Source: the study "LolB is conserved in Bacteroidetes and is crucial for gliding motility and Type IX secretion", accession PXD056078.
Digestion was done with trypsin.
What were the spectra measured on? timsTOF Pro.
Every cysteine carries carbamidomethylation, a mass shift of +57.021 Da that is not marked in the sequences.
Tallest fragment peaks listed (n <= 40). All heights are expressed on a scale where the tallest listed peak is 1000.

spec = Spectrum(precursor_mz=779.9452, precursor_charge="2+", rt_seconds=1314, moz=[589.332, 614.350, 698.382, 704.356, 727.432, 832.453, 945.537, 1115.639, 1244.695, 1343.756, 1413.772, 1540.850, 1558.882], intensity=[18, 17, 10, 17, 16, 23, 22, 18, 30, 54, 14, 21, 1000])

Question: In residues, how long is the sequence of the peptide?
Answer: Residue count: 14.

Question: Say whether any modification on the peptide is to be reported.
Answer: None to report.

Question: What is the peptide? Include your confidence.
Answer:
  SKVEGLIKDNNLTK: very strong, 99%

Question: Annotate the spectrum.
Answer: {"y5": 589.332, "b6": 614.350, "b13-17^2+": 698.382, "y6": 704.356, "b7": 727.432, "y7": 832.453, "y8": 945.537, "y10": 1115.639, "y11": 1244.695, "y12": 1343.756, "precursor": 1558.882}

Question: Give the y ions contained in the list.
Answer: y5, y6, y7, y8, y10, y11 and y12.

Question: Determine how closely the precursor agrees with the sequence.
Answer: theoretical_mz=779.9436; error=+2.1 ppm.

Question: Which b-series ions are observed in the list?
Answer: b6 and b7.